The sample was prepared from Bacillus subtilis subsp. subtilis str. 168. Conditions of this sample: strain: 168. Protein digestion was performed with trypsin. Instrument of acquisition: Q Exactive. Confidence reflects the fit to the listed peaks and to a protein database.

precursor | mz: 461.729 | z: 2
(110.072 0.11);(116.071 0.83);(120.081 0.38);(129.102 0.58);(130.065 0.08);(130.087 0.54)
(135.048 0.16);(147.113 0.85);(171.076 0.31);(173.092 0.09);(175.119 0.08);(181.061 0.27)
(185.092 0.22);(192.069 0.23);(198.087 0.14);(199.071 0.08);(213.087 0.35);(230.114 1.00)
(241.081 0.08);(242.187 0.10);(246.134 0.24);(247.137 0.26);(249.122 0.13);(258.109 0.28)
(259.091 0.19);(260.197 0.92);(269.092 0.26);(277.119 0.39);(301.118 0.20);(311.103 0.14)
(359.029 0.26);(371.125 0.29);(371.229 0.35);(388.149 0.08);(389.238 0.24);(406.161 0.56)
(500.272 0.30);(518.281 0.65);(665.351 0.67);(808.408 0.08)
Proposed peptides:
1. NE[Methyl]FEEIK (confidence 90%)
Modifications: methylation on E2
Formula: C41H63N9O15
Calculated mass: 921.4444 Da
Intensity explained: 64%
Bonds covered: 6 of 6
Observed mass: 921.443 Da
Order not shown by the fragments: none
Marked peaks:
147.113,y1
260.197,y2
389.238,y3
518.281,y4
665.351,y5
808.408,y6
258.109,b2
129.102,y1-H2O
130.087,y1-NH3
242.187,y2-H2O
371.229,y3-H2O
500.272,y4-H2O
241.081,b2-NH3
388.149,b3-NH3
230.114,a2
249.122,int FE-CO
259.091,int EE
277.119,int FE
406.161,int FEE
120.081,immonium F